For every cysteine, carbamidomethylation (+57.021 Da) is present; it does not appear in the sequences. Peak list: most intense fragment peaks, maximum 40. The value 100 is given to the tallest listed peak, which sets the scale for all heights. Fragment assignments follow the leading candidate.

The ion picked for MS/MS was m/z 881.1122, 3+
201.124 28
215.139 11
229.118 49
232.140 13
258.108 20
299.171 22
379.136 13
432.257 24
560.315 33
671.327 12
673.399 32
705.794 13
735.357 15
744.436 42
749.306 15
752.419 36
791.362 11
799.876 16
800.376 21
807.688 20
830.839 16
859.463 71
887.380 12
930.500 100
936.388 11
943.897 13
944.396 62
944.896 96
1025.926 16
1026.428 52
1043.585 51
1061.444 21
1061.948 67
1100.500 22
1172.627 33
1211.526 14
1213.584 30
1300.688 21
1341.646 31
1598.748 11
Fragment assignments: 232.140: y2, 432.257: y4, 560.315: y5, 673.399: y6, 744.436: y7, 859.463: y8, 930.500: y9, 1043.585: y10, 1172.627: y11, 1300.688: y12, 229.118: b2, 1100.500: b9, 1213.584: b10, 1341.646: b11, 671.327: b11 2+, 735.357: b12 2+, 1598.748: b13, 799.876: b13 2+, 791.362: b13-NH3 2+, 201.124: a2, 215.139: int(LT), 258.108: int(QE), 800.376: b13 2+ iso1
Candidate peptides:
* VELTENHYNLQQELADALQSLGR (99%)
Formula: C113H181N33O40
Monoisotopic mass: 2640.3144 Da
Bonds covered: 13 of 22
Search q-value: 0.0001
From protein: Slr0907 protein (slr0907, Q55374)
Residues: 2-24
Observed mass: 2640.315 Da
Order not shown by the fragments: V1-E2, L3-N9, S20-L21, G22-R23

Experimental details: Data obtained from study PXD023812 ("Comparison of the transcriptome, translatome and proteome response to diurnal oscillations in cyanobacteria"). Taxon: Synechocystis sp. PCC 6803 substr. GT-I. Peptides were generated by digestion with trypsin. The mass spectrometer used was Q Exactive HF, with HCD as the fragmentation method.